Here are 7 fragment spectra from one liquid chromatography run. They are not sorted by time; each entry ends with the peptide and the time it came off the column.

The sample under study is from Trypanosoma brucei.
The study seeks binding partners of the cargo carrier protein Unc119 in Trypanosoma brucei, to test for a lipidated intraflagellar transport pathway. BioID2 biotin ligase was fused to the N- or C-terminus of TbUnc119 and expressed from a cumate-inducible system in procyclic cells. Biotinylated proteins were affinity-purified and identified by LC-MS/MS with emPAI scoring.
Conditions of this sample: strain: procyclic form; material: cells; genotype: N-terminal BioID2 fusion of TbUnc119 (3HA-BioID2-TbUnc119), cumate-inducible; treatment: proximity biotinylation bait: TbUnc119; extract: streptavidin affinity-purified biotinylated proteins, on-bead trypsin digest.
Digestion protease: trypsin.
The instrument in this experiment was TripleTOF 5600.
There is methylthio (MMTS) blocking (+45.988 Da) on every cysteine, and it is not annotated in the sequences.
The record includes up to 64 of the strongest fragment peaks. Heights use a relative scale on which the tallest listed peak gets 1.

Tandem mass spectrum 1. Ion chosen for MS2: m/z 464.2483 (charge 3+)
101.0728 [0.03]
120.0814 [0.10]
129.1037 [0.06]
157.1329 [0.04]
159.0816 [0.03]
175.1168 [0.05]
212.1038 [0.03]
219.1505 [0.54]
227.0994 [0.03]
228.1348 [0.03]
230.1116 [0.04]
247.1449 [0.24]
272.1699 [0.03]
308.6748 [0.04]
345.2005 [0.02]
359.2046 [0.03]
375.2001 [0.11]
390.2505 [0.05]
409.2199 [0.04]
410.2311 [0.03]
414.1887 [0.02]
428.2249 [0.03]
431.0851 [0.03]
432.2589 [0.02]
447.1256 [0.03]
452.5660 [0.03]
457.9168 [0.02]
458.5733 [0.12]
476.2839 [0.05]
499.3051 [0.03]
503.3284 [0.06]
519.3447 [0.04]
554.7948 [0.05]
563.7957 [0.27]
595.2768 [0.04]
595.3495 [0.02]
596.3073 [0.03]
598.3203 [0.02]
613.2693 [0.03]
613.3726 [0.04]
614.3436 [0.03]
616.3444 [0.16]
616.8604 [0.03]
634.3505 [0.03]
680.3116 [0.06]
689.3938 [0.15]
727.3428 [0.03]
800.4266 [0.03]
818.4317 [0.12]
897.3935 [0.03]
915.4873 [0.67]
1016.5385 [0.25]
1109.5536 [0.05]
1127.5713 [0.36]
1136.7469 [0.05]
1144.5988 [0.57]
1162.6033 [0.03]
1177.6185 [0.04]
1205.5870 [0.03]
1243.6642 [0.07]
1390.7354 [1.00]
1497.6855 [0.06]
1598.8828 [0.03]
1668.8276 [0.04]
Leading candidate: FVQTPEGELSKR
Conf.: 0.99
Ions assigned:
120.08,immonium F
175.12,y1
212.10,QT-H2O internal
219.15,a2
228.13,VQ internal
230.11,QT internal
247.14,b2
345.20,y6++
375.20,b3
390.25,y3
458.57,prec-NH3+++
503.33,y4
563.80,y10-H2O++
689.39,y6
800.43,y7-H2O
818.43,y7
915.49,y8
1016.54,y9
1127.57,y10-NH3
1144.60,y10
1243.66,y11
1390.74,prec
Retention time: 11.5 min

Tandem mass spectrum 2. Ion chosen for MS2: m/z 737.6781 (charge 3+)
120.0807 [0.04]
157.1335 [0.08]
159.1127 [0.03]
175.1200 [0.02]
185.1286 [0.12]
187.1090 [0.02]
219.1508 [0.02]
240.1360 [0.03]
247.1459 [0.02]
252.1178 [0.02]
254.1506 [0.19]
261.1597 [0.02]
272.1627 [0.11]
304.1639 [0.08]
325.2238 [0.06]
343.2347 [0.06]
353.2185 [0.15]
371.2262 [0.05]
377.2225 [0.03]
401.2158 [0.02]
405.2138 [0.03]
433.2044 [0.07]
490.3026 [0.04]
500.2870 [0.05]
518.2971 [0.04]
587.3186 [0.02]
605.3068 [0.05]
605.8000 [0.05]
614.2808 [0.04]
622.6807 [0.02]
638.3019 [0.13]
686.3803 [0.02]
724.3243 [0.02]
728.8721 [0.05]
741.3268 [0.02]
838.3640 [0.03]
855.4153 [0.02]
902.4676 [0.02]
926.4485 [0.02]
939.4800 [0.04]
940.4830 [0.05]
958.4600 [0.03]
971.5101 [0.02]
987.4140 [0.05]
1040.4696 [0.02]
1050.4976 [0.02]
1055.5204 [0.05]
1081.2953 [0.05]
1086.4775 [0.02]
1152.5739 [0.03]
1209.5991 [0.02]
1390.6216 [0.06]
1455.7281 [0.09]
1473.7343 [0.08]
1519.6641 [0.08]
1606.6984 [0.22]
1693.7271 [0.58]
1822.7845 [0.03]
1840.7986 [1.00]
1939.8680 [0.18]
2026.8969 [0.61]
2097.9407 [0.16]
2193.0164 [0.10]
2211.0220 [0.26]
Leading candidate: IASVFSSEDTAVGGGREDEER
Conf.: 0.99
Ions assigned:
120.08,immonium F
157.13,a2
159.11,SV-CO internal
175.12,y1
185.13,b2
187.11,SV internal
219.15,VF-CO internal
247.15,VF internal
254.15,b3-H2O
272.16,b3
304.16,y2
343.23,a4
353.22,b4-H2O
371.23,b4
405.21,ASVF internal
433.20,y3
490.30,a5
500.29,b5-H2O
518.30,b5
587.32,b6-H2O
638.30,y12++
838.36,y16-H2O++
987.41,y9-NH3
1040.47,y20-H2O++
1086.48,y10-NH3
1390.62,y13
1519.66,y14
1606.70,y15
1693.73,y16
1822.78,y17-H2O
1840.80,y17
1939.87,y18
2026.90,y19
2097.94,y20
2211.02,prec
Retention time: 13.1 min

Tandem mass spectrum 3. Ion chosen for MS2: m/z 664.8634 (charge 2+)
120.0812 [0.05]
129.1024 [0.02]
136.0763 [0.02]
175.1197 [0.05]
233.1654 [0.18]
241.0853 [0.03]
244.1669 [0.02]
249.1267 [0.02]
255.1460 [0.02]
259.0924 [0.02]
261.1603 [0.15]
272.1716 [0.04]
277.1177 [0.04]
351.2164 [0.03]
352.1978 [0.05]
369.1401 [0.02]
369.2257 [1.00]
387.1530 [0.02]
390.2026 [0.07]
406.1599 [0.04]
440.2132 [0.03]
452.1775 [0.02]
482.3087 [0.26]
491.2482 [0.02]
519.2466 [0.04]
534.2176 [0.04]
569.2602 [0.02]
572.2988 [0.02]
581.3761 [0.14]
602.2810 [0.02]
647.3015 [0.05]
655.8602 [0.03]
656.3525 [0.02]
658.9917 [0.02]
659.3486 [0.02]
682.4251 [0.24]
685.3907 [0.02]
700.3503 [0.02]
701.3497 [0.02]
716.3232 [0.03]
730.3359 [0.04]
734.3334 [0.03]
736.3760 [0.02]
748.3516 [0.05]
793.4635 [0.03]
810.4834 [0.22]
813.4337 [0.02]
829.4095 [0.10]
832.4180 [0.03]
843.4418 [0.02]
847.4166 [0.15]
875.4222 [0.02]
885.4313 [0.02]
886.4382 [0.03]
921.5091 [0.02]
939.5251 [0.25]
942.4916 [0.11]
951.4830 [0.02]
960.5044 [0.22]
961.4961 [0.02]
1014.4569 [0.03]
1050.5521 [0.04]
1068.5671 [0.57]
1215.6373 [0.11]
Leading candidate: IFEEQTVLPPR
Conf.: 0.99
Ions assigned:
120.08,immonium F
175.12,y1
233.17,a2
255.15,y2-NH3
259.09,EE internal
261.16,b2
272.17,y2
277.12,FE internal
351.22,y3-H2O
352.20,y3-NH3
369.14,EEQ-H2O internal
369.23,y3
387.15,EEQ internal
390.20,b3
406.16,FEE internal
482.31,y4
491.25,a4
519.25,b4
534.22,FEEQ internal
581.38,y5
647.30,b5
655.86,prec-H2O++
656.35,prec-NH3++
682.43,y6
730.34,b6-H2O
748.35,b6
793.46,y7-NH3
810.48,y7
829.41,b7-H2O
847.42,b7
921.51,y8-H2O
939.53,y8
942.49,b8-H2O
960.50,b8
1050.55,y9-H2O
1068.57,y9
1215.64,y10
Retention time: 13.9 min

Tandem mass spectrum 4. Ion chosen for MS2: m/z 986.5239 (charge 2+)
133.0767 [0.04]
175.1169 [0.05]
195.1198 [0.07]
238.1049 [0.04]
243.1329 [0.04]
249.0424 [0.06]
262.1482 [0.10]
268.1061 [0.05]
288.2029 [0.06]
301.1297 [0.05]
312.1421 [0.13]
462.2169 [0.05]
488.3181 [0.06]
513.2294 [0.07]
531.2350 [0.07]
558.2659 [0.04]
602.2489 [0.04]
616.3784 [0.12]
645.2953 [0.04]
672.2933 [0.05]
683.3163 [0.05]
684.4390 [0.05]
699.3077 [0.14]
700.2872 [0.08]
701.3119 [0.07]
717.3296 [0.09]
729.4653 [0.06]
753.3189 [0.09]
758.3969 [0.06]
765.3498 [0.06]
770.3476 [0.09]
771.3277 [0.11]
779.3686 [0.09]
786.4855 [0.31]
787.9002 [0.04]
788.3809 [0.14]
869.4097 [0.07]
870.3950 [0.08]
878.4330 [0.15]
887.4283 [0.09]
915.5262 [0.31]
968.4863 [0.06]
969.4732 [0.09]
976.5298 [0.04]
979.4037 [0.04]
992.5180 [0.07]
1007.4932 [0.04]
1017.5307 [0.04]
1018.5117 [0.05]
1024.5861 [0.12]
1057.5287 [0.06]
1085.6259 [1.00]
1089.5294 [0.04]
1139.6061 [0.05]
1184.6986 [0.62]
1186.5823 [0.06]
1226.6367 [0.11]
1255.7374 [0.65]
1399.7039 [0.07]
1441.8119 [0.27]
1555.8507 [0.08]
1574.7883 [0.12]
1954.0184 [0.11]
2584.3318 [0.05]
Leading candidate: ELSSNWAVVAEGIQTVLR
Conf.: 0.99
Ions assigned:
175.12,y1
243.13,b2
288.20,y2
301.13,NW internal
488.32,y4
513.23,b5-H2O
531.24,b5
616.38,y5
699.31,b6-H2O
700.29,b6-NH3
717.33,b6
729.47,y6
770.35,b7-H2O
771.33,b7-NH3
786.49,y7
869.41,b8-H2O
870.40,b8-NH3
887.43,b8
915.53,y8
968.49,b9-H2O
969.47,b9-NH3
1057.53,b10
1085.63,y10
1184.70,y11
1186.58,b11
1255.74,y12
1441.81,y13
1555.85,y14
Retention time: 18.9 min

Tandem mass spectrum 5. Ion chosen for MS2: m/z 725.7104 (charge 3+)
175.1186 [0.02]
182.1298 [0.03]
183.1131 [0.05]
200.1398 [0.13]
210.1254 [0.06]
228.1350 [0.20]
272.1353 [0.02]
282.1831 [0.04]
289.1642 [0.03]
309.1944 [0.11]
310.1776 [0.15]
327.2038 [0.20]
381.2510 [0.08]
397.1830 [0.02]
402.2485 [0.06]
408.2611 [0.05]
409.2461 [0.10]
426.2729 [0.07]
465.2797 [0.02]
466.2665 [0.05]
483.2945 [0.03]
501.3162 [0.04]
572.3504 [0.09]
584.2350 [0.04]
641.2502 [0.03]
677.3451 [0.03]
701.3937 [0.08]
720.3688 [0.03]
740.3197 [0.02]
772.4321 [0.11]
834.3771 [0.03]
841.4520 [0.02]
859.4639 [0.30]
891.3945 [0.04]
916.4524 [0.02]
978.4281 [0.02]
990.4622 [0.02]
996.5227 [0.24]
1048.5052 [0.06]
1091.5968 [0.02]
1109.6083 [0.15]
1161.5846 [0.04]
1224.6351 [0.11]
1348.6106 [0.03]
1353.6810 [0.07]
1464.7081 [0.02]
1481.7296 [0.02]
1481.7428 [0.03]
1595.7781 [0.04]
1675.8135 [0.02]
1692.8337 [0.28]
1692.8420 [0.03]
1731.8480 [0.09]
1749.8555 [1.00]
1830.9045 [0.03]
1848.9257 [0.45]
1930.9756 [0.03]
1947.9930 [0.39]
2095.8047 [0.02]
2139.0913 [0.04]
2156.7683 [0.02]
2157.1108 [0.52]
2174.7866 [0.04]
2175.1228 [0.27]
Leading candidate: QVVVGPNQEDLHSAEAVLNR
Conf.: 0.99
Ions assigned:
175.12,y1
200.14,a2
210.13,b2-H2O
228.14,b2
272.14,y2-NH3
289.16,y2
309.19,b3-H2O
310.18,b3-NH3
327.20,b3
397.18,GPNQ internal
402.25,y3
408.26,b4-H2O
409.25,b4-NH3
426.27,b4
465.28,b5-H2O
466.27,b5-NH3
483.29,b5
501.32,y4
572.35,y5
584.24,PNQED internal
677.35,y12++
701.39,y6
772.43,y7
841.45,y8-H2O
859.46,y8
916.45,y17-NH3++
996.52,y9
1048.51,b10-H2O
1091.60,y10-H2O
1109.61,y10
1161.58,b11-H2O
1224.64,y11
1353.68,y12
1464.71,y13-NH3
1481.73,y13
1595.78,y14
1675.81,y15-NH3
1692.83,y15
1731.85,y16-H2O
1749.86,y16
1830.90,y17-H2O
1848.93,y17
1930.98,y18-NH3
1947.99,y18
2175.12,prec
Retention time: 14.4 min

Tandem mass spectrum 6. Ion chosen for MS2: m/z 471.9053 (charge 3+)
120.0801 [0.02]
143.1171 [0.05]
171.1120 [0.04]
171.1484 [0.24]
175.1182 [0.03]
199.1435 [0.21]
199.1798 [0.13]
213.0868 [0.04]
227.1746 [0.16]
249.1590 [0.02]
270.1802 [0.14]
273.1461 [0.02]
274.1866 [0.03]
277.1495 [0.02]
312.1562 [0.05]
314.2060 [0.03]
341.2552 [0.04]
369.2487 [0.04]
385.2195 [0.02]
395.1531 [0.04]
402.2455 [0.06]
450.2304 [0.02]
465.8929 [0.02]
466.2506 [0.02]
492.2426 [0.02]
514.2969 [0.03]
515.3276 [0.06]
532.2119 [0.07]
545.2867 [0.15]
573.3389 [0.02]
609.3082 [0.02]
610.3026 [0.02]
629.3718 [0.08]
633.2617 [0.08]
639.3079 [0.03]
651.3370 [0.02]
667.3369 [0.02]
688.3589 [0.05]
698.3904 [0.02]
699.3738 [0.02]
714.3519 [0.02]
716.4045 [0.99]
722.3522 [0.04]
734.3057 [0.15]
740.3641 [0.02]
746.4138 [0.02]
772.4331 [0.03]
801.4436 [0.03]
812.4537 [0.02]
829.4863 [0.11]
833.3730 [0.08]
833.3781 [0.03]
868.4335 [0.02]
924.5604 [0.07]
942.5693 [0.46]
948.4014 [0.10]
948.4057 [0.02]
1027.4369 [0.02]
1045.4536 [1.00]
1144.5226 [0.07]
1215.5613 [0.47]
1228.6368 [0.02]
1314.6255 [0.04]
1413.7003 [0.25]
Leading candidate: VVAVPDVTTHACR
Conf.: 0.99
Ions assigned:
143.12,VA-CO internal
171.11,VA internal
171.15,a2
175.12,y1
199.14,b2
213.09,PD internal
270.18,b3
312.16,VPD internal
341.26,a4
369.25,b4
395.15,y3
532.21,y4
633.26,y5
734.31,y6
833.38,y7
948.40,y8
1027.44,y9-H2O
1045.45,y9
1144.52,y10
1215.56,y11
1314.63,y12
1413.70,prec
Retention time: 13.1 min

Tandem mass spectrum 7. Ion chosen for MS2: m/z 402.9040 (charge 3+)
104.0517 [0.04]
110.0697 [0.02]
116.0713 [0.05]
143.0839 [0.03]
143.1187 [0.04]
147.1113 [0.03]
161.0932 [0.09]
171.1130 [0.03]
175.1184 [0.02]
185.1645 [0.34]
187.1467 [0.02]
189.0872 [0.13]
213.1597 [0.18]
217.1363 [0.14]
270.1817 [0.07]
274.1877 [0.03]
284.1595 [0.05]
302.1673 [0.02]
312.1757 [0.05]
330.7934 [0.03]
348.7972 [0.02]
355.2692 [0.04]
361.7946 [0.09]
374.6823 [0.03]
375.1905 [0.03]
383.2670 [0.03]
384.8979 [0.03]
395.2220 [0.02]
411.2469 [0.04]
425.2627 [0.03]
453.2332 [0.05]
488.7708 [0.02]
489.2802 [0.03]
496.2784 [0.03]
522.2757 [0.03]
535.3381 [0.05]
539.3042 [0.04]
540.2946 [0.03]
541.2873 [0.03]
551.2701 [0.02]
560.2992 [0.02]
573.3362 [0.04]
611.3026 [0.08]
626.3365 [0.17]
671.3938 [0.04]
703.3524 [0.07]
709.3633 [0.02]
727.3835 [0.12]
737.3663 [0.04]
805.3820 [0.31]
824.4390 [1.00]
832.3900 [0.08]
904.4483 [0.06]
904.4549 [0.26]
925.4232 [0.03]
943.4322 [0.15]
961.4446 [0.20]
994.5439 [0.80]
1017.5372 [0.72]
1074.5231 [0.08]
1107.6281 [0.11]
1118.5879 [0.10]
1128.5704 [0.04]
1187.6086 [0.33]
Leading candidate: VIGLPTSQHVR
Conf.: 0.99
Ions assigned:
110.07,immonium H
143.12,IG-CO internal
161.09,TS-CO internal
171.11,IG internal
175.12,y1
185.16,a2
189.09,TS internal
213.16,b2
270.18,b3
274.19,y2
355.27,a4
383.27,b4
411.25,y3
488.77,y9-H2O++
522.28,y4-NH3
539.30,y4
626.34,y5
727.38,y6
824.44,y7
994.54,y9
1107.63,y10
Retention time: 12.0 min